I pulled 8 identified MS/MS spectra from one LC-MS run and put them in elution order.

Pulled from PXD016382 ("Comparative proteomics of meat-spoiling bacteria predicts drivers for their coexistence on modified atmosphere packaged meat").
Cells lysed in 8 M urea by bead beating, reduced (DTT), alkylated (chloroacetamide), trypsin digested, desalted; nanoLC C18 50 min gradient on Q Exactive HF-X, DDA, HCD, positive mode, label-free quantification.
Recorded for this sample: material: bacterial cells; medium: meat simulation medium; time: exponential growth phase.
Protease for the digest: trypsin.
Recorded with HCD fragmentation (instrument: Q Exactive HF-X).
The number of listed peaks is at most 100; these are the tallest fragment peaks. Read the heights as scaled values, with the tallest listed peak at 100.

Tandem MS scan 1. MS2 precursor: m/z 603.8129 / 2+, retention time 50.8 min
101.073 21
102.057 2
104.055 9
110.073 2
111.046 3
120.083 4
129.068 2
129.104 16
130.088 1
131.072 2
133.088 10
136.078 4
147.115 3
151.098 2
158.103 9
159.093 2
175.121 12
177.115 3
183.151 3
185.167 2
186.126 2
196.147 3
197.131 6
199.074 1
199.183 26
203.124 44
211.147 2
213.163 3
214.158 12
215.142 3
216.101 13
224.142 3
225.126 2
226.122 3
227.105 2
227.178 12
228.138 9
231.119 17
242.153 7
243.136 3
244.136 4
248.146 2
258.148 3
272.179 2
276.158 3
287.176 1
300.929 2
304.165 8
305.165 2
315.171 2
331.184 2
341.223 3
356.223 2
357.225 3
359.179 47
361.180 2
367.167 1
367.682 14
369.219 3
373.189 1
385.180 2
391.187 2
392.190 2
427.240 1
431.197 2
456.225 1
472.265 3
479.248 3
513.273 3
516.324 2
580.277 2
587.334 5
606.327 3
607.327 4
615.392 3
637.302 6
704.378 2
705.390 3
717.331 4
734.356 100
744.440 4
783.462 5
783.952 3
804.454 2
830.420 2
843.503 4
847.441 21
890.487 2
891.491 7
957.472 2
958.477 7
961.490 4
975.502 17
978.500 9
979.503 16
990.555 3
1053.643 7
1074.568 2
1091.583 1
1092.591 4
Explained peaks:
- y1, 175.12
- y2, 304.17
- y4, 580.28
- y5, 637.30
- y6, 734.36
- y6++, 367.68
- y7, 847.44
- y8, 975.50
- y9, 1074.57
- b2, 231.12
- b3, 359.18
- b4, 472.27
- y6-NH3, 717.33
- y7-NH3, 830.42
- y8-NH3, 958.48
- y8-H2O++, 479.25
- a2, 203.12
- a3, 331.18
- internal LP-CO, 183.15
- internal LP, 211.15
- internal QL-CO, 214.16
- internal VQ, 228.14
- internal QL, 242.15
- internal VQL, 341.22
- internal PGFE, 431.20
- imm Q, 101.07
- imm E, 102.06
- imm M, 104.06
- imm F, 120.08
Top hit: MVQLPGFEER via the M+1 peak
P(correct): 99%
Share of listed intensity explained: 57%
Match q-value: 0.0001
Source protein: Spermidine/putrescine import ATP-binding protein PotA (potA, A0AAW9JMG4)
Observed mass: 1205.611 Da (M+1 peak)

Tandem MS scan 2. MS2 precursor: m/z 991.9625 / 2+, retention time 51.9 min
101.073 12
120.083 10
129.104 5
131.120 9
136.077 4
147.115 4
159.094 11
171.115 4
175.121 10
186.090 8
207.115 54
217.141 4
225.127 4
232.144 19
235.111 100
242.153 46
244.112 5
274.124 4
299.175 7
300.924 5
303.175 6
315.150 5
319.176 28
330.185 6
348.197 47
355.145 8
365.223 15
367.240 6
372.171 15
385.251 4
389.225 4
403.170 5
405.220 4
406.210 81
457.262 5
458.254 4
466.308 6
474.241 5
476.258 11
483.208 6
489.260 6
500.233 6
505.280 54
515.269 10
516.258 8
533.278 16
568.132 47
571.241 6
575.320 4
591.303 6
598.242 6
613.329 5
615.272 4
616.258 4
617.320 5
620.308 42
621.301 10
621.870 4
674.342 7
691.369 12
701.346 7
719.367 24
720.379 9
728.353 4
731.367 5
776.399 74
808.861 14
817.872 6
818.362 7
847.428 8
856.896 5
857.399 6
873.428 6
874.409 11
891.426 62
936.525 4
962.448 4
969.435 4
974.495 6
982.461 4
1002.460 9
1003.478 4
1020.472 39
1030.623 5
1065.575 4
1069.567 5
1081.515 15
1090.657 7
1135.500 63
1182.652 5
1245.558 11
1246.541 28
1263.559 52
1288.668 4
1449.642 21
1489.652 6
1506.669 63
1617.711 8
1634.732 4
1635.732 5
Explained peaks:
- y1, 175.12
- y2, 232.14
- y3, 319.18
- y4, 406.21
- y5, 505.28
- y6, 620.31
- y8, 776.40
- y9, 891.43
- y10, 1020.47
- y11, 1135.50
- y12, 1263.56
- y13, 1449.64
- y14, 1506.67
- y15, 1634.73
- y15++, 817.87
- y16++, 874.41
- b2, 235.11
- b3, 348.20
- b4, 476.26
- b5, 533.28
- b7, 847.43
- b8, 962.45
- y10-H2O, 1002.46
- y12-H2O, 1245.56
- y12-NH3, 1246.54
- y15-NH3, 1617.71
- y15-H2O++, 808.86
- b3-H2O, 330.19
- b5-H2O, 515.27
- b6-H2O, 701.35
- a2, 207.12
- prec-H2O++, 982.46
- internal QG, 186.09
- internal LQ, 242.15
- internal GW, 244.11
- internal LQG, 299.18
- internal WQ, 315.15
- internal QGW, 372.17
- internal FLQ, 389.23
- internal QGWQ, 500.23
- imm Q, 101.07
- imm F, 120.08
- imm W, 159.09
- y15 isotope, 1635.73
Top hit: SFLQGWQDEN[Deamidated]GVDVSSGR via the M+1 peak
P(correct): 90%
Share of listed intensity explained: 74%
Source protein: Anaerobic ribonucleoside-triphosphate reductase (nrdD, A0AAW9K2U6)
Observed mass: 1981.910 Da (M+1 peak)

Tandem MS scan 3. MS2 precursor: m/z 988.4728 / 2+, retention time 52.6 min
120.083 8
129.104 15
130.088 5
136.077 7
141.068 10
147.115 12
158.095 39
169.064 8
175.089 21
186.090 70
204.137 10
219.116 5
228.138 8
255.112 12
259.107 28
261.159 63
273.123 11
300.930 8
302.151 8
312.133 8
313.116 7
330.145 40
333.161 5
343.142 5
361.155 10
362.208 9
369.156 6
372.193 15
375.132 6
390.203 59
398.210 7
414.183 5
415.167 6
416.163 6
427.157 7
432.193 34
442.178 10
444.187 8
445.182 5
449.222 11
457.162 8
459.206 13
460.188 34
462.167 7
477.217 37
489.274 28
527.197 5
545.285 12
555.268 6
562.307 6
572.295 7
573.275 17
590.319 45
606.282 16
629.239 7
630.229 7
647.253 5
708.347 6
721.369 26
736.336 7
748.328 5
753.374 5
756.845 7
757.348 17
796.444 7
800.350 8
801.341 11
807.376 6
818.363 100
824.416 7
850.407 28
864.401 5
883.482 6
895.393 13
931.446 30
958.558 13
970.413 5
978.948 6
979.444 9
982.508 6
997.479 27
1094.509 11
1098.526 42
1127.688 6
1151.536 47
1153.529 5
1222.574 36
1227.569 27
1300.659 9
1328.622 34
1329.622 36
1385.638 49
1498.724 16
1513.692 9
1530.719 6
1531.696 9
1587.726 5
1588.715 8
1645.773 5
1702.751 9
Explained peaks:
- y1, 147.12
- y2, 261.16
- y3, 362.21
- y5, 606.28
- y7, 818.36
- y8, 931.45
- y9, 1094.51
- y10, 1151.54
- y11, 1222.57
- y12, 1385.64
- y13, 1498.72
- b3, 259.11
- b4, 330.15
- b5, 477.22
- y1-H2O, 129.10
- y1-NH3, 130.09
- y7-H2O, 800.35
- y7-NH3, 801.34
- y15-NH3++, 850.41
- b4-H2O, 312.13
- b4-NH3, 313.12
- b5-H2O, 459.21
- b5-NH3, 460.19
- b6-H2O, 572.30
- b6-NH3, 573.28
- b7-NH3, 736.34
- b8-NH3, 807.38
- b9-NH3, 864.40
- a4, 302.15
- a5, 449.22
- internal NA-CO, 158.10
- internal NA, 186.09
- internal AF, 219.12
- internal NAF, 333.16
- internal PDED, 457.16
- imm F, 120.08
- imm Y, 136.08
Top hit: SGNAFIYAGYLPDEDTNK via the M+1 peak
P(correct): 99%
Share of listed intensity explained: 51%
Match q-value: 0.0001
Source protein: Phage protein (RAK27_12045, A0AAW9K823)
Observed mass: 1974.931 Da (M+1 peak)

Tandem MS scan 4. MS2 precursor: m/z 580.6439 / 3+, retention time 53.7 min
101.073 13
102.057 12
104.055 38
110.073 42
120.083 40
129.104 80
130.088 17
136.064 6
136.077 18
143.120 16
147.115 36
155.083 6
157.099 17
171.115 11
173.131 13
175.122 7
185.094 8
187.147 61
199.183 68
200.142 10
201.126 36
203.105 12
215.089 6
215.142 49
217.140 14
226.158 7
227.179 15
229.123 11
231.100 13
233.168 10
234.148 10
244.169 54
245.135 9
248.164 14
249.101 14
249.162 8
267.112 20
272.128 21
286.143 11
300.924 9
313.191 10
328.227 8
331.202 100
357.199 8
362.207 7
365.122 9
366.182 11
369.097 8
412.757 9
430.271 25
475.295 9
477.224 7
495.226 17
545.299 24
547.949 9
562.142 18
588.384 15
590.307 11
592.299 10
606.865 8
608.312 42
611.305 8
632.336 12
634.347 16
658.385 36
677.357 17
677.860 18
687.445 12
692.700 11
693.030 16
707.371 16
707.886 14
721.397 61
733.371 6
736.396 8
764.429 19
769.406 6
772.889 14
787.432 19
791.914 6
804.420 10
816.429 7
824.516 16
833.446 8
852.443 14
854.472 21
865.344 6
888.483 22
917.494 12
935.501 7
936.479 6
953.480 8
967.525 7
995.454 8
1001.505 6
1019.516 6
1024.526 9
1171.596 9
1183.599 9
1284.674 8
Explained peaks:
- y1, 147.12
- y2, 248.16
- y8, 967.53
- y10, 1183.60
- y10++, 592.30
- y12++, 677.36
- b2, 157.10
- b3, 272.13
- y1-NH3, 130.09
- a2, 129.10
- imm F, 120.08
- y12++ isotope, 677.86
Top hit: GVDIGITDDFTKDLTK via the M+2 peak
P(correct): 85%
Competing matches: something else (confidence 15%)
Share of listed intensity explained: 16%
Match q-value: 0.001
Source protein: L,D-transpeptidase family protein (RAK27_03105, A0AAW9JY63)
Observed mass: 1738.910 Da (M+2 peak)

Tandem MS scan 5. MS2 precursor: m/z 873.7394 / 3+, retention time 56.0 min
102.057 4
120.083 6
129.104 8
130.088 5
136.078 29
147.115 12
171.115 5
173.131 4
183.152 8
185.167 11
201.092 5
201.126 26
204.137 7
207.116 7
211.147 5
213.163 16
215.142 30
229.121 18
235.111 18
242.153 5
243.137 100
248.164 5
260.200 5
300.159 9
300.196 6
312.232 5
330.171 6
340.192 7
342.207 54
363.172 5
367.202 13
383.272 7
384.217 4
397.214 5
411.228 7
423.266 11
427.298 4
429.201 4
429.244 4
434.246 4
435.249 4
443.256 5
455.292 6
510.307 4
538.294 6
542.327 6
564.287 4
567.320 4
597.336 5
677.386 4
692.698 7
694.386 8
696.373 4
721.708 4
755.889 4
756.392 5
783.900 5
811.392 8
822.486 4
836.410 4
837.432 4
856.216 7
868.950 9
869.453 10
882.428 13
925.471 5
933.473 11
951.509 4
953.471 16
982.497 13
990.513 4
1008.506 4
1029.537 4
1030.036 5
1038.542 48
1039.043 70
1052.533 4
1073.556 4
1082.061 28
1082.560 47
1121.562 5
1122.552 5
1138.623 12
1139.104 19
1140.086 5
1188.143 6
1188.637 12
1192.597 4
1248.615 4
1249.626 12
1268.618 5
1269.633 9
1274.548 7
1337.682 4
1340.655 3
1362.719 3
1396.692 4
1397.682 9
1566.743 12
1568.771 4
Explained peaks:
- y1, 147.12
- y2, 204.14
- y3, 367.20
- y5, 567.32
- y6, 696.37
- y7, 811.39
- y8, 882.43
- y9, 953.47
- y10, 1052.53
- b2, 229.12
- b3, 300.16
- b4, 429.20
- b11, 1274.55
- y1-H2O, 129.10
- y1-NH3, 130.09
- a2, 201.13
- imm E, 102.06
- imm Y, 136.08
Top hit: DLAEVAMEHDYYEVAADESIYGK via the M+1 peak
P(correct): 99%
Share of listed intensity explained: 18%
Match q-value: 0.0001
Source protein: DNA polymerase I (polA, A0AAW9K2K1)
Observed mass: 2618.196 Da (M+1 peak)

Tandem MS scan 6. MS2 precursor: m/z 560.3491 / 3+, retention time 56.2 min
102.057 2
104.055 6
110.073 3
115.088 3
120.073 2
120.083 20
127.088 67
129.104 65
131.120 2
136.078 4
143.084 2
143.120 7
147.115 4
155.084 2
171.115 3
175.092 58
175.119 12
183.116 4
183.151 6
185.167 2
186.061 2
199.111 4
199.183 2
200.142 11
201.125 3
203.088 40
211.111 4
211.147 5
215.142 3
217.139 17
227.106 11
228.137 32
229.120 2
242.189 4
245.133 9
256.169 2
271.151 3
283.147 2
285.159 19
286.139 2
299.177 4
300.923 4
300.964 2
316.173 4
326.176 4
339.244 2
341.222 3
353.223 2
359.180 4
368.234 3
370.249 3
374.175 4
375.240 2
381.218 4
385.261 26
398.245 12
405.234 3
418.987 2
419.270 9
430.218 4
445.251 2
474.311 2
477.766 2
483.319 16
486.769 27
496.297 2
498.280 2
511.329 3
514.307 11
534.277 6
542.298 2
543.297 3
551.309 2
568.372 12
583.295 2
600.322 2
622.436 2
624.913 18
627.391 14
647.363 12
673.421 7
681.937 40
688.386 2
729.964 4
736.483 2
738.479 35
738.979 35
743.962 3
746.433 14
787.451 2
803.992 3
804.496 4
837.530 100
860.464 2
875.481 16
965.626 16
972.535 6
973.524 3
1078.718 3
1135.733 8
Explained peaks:
- y1, 175.12
- y3, 385.26
- y4, 514.31
- y5, 627.39
- y7, 837.53
- y7++, 419.27
- y8, 965.63
- y8++, 483.32
- y9, 1078.72
- y10, 1135.73
- y10++, 568.37
- y11++, 624.91
- y12++, 681.94
- y13++, 738.48
- y14++, 803.99
- b2, 203.09
- b3, 316.17
- b4, 430.22
- b5, 543.30
- b6, 600.32
- y3-NH3, 368.23
- y4-H2O, 496.30
- y8-H2O++, 474.31
- y12-NH3++, 673.42
- y13-NH3++, 729.96
- b6-NH3, 583.30
- a2, 175.09
- internal LG-CO, 143.12
- internal LG, 171.12
- internal PI-CO, 183.15
- internal EP-CO, 199.11
- internal IN-CO, 200.14
- internal PI, 211.15
- internal MI-CO, 217.14
- internal EP, 227.11
- internal IN, 228.14
- internal IK, 242.19
- internal MI, 245.13
- internal NLG, 285.16
- internal IKP, 339.24
- internal INL, 341.22
- internal MIN, 359.18
- internal INLG, 398.25
- imm E, 102.06
- imm M, 104.06
- y13++ isotope, 738.98
- y14++ isotope, 804.50
Top hit: AMINLGIKPIIEPIR via the M+1 peak
P(correct): 99%
Share of listed intensity explained: 65%
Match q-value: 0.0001
Source protein: Peptidase T (pepT, A0AAW9K0S3)
Observed mass: 1678.025 Da (M+1 peak)

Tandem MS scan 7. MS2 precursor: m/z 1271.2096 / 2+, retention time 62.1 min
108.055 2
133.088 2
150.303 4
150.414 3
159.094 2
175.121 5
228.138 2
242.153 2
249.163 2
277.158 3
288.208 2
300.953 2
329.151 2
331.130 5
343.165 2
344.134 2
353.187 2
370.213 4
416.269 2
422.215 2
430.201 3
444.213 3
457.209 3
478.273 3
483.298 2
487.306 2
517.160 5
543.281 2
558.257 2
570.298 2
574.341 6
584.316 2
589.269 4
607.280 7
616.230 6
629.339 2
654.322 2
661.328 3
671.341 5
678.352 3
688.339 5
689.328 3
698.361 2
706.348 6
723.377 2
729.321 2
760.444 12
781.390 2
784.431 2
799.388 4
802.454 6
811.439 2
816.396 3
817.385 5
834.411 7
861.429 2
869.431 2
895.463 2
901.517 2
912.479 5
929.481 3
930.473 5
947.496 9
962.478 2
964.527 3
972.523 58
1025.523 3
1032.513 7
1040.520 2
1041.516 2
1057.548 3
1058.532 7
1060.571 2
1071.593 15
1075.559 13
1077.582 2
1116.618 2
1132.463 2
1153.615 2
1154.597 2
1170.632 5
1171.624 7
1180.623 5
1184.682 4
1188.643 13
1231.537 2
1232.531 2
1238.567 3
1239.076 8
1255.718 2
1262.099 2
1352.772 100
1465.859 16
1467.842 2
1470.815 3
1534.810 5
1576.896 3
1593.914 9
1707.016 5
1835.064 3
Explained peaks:
- y1, 175.12
- y2, 288.21
- y3, 416.27
- y4, 487.31
- y5, 574.34
- y7, 760.44
- y9, 972.52
- y10, 1071.59
- y11, 1184.68
- y12, 1255.72
- y13, 1352.77
- y14, 1465.86
- y15, 1593.91
- y16, 1707.02
- y17, 1835.06
- b2, 277.16
- b5, 607.28
- b6, 706.35
- b7, 834.41
- b8, 947.50
- b9, 1075.56
- b10, 1188.64
- y15-NH3, 1576.90
- b5-H2O, 589.27
- b6-H2O, 688.34
- b6-NH3, 689.33
- b7-H2O, 816.40
- b7-NH3, 817.39
- b8-H2O, 929.48
- b8-NH3, 930.47
- b9-H2O, 1057.55
- b9-NH3, 1058.53
- b10-H2O, 1170.63
- b10-NH3, 1171.62
- a2, 249.16
- a6, 678.35
- internal VQ, 228.14
- internal QL, 242.15
- internal NDV, 329.15
- internal TND, 331.13
- internal DVQ, 343.17
- internal QLQ, 370.21
- internal TNDV, 430.20
- internal LTND, 444.21
- internal NDVQ, 457.21
- internal QLQI, 483.30
Top hit: YLTNDVQLQIPALVPDSVSAQLR via the M+1 peak
P(correct): 99%
Share of listed intensity explained: 71%
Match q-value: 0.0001
Source protein: D-alanine--D-alanine ligase (ddl, A0AAW9JSS1)
Observed mass: 2540.405 Da (M+1 peak)

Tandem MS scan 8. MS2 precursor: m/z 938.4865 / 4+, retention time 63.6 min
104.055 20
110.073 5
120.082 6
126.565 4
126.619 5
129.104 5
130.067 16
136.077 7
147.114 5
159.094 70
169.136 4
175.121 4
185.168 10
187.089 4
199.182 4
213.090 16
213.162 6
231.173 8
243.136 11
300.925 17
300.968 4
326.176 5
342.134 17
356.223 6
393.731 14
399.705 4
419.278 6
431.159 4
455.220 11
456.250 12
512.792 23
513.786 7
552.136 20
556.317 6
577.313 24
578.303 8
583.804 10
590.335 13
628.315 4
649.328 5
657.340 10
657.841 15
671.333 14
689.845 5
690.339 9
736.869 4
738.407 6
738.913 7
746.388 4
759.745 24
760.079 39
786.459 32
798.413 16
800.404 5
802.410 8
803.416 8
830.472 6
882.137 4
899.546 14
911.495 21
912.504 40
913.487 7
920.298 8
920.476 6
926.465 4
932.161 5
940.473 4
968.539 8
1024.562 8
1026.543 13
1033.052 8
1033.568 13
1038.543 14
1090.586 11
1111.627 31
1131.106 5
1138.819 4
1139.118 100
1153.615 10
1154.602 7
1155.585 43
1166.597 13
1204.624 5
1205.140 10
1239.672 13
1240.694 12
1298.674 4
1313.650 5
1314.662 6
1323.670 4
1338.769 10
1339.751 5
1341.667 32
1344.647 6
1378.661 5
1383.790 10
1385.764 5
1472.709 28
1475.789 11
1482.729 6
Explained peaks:
- y1, 175.12
- y6, 590.34
- y8, 786.46
- y8++, 393.73
- y9, 899.55
- y11, 1111.63
- y11++, 556.32
- y12, 1239.67
- y13, 1338.77
- y14, 1475.79
- y14++, 738.41
- y16++, 830.47
- y18++, 968.54
- y19++, 1033.05
- y20++, 1090.59
- y21++, 1139.12
- y21+++, 759.75
- y22++, 1204.62
- y22+++, 803.42
- b2, 213.16
- b5, 628.32
- b7, 798.41
- b7++, 399.71
- b8, 911.50
- b8++, 456.25
- b9, 1026.54
- b10, 1155.59
- b10++, 578.30
- b11, 1341.67
- b11++, 671.33
- b12, 1472.71
- b12++, 736.87
- y19-NH3++, 1024.56
- b11-H2O, 1323.67
- a2, 185.17
- internal PD, 213.09
- internal EI, 243.14
- internal PDL, 326.18
- internal PDE, 342.13
- internal DEW, 431.16
- internal PDEI, 455.22
- imm M, 104.06
- imm H, 110.07
- imm Y, 136.08
- imm W, 159.09
- y14++ isotope, 738.91
- y21+++ isotope, 760.08
- b8 isotope, 912.50
Top hit: LVYDHGLLDEWMPDEIYALHVQPDLPVGTIGSR via the M+2 peak
P(correct): 99%
Share of listed intensity explained: 66%
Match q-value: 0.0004
Source protein: N-acetyldiaminopimelate deacetylase (RAK27_06825, A0AAW9JS69)
Observed mass: 3749.917 Da (M+2 peak)